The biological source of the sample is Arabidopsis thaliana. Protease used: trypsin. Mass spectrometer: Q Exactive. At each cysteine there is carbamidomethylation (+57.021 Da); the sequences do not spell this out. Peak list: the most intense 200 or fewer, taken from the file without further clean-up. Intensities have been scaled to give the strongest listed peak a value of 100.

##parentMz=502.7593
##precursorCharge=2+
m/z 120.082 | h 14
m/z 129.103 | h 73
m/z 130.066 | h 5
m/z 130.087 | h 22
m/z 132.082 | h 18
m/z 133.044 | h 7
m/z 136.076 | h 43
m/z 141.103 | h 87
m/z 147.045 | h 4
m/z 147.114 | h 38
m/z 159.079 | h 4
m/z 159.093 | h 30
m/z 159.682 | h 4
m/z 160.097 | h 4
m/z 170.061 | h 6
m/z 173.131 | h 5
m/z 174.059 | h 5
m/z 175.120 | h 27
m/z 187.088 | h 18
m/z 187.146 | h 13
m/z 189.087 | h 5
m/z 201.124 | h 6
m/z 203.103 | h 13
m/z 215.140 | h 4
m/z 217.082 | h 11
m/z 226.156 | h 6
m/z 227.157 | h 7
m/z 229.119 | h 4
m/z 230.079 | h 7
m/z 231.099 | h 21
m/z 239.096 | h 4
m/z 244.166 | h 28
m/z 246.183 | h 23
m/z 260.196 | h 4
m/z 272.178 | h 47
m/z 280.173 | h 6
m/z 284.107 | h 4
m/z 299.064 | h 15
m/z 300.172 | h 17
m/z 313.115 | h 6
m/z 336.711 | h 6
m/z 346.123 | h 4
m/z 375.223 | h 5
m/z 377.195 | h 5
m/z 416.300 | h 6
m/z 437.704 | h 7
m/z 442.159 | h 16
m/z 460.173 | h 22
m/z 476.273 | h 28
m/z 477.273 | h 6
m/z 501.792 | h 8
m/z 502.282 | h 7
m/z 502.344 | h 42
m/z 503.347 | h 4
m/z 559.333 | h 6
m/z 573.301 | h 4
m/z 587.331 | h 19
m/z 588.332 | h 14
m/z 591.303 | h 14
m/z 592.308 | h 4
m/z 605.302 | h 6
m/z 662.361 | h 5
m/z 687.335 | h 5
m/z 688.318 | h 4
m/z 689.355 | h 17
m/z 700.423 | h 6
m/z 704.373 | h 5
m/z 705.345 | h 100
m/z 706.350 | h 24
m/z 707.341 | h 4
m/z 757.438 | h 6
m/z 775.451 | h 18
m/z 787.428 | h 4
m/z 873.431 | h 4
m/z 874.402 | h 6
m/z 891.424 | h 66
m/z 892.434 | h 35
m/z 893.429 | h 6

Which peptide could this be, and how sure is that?
IWNDTEVK
Estimated confidence: 99%

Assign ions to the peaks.
129.103 y1-18, 130.087 y1-17, 147.114 y1, 159.093 W immonium, 160.097 W immonium 13C, 246.183 y2, 272.178 a2, 300.172 b2, 375.223 y3, 437.704 y7-17^2, 460.173 internal NDTE, 476.273 y4, 477.273 y4 13C, 591.303 y5, 592.308 y5 13C, 687.335 y6-18, 688.318 y6-17, 705.345 y6, 706.350 y6 13C, 874.402 y7-17, 891.424 y7, 892.434 y7 13C

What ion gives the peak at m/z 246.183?
m/z 246.183 is labelled y2, which refers to the last 2 residues (VK), charge 1+.

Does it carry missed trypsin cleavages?
The peptide contains none.

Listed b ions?
b2.